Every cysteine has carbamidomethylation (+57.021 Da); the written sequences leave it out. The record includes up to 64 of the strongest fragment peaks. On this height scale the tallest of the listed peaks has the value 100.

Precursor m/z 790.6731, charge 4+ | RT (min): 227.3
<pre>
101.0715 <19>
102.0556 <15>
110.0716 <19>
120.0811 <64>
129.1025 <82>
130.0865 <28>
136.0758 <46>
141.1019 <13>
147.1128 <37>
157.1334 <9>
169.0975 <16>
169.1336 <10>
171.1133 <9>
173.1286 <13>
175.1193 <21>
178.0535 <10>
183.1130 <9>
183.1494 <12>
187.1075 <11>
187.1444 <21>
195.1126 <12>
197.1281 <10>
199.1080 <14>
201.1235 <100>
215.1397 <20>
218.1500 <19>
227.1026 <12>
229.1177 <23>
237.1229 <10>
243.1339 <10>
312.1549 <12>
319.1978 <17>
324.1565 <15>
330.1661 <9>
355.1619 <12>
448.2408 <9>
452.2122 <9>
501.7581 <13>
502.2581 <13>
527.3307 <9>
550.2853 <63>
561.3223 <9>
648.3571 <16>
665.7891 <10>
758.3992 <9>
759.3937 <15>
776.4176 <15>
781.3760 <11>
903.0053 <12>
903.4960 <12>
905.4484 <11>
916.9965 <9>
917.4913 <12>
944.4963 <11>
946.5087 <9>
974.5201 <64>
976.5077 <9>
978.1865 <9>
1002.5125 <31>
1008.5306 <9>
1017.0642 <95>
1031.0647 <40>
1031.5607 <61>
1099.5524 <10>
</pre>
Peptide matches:
- DITYFIQQLLRDREVGIPPEQSLETAK [secure, 99%]
Calculated mass: 3158.6612 Da | Mass error: +0.7 ppm | Backbone bonds with an ion: 13 of 26 | Precursor neutral mass: 3158.663 Da
Identified fragments:
mz,ion
201.1235,a2
129.1025,y1-H2O
974.5201,b16++
120.0811,immonium F
550.2853,y10++
1031.5607,b17++ 13C
136.0758,immonium Y
1031.0647,b17++
147.1128,y1
1002.5125,y9
130.0865,y1-NH3
229.1177,b2
187.1444,int(IT-CO)
215.1397,int(IT)
101.0715,immonium Q
218.1500,y2
319.1978,y3
648.3571,y6
324.1565,int(PPE)
759.3937,y7-NH3
102.0556,immonium E
776.4176,y7
199.1080,int(PE-CO)
502.2581,y9++ 13C
501.7581,y9++
195.1126,int(PP)
355.1619,int(PEQ)
227.1026,int(PE)
312.1549,b3-H2O
905.4484,y8
197.1281,int(IT-H2O)
243.1339,int(LE)
1099.5524,y10
448.2408,y4
171.1133,int(GI)
452.2122,int(PPEQ)
561.3223,y5
330.1661,b3
758.3992,y7-H2O

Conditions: Organism: Homo sapiens. Conditions of this sample: material: peripheral blood mononuclear cells; treatment: inflammatory stimulation; extract: cytoplasmic protein fraction; method: Q Exactive, shotgun LC-MS/MS. Protease: trypsin. Peptide fragmentation: HCD.